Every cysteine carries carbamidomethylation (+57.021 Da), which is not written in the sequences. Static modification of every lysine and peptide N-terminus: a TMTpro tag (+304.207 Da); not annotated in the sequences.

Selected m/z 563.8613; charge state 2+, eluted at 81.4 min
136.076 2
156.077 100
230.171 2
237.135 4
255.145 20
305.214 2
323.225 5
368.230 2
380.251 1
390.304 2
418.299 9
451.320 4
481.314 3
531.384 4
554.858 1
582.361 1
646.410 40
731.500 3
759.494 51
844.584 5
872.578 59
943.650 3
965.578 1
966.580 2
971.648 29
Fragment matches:
y1+ +H	156.077
y2+ +V	255.145
y3+ +L	368.230
y4+ +L	481.314
b1+ +I	418.299
b2+ +L	531.384
b3+ +D	646.410
b4+ +L	759.494
b5+ +L	872.578
b6+ +V	971.648
y2-H2O+	237.135
a1+	390.304
a4+	731.500
a5+	844.584
a6+	943.650
prec-H2O++	554.858
intact tag	305.214
Match: ILDLLVH, secure
Molecular formula: C47[13C]7H92N10[15N]2O13
Monoisotopic mass: 1125.7082 Da
Cleavages seen: 6 of 6
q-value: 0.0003
Measured neutral mass: 1125.708 Da
Cleavage: one end was not made by the enzyme

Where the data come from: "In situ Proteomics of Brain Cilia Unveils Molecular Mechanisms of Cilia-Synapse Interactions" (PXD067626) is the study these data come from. Organism of origin: Mus musculus. Experimental condition: extract: streptavidin-enriched biotinylated proteins; fraction: fraction 7. Digestion was done with trypsin. Method used for fragmentation: HCD.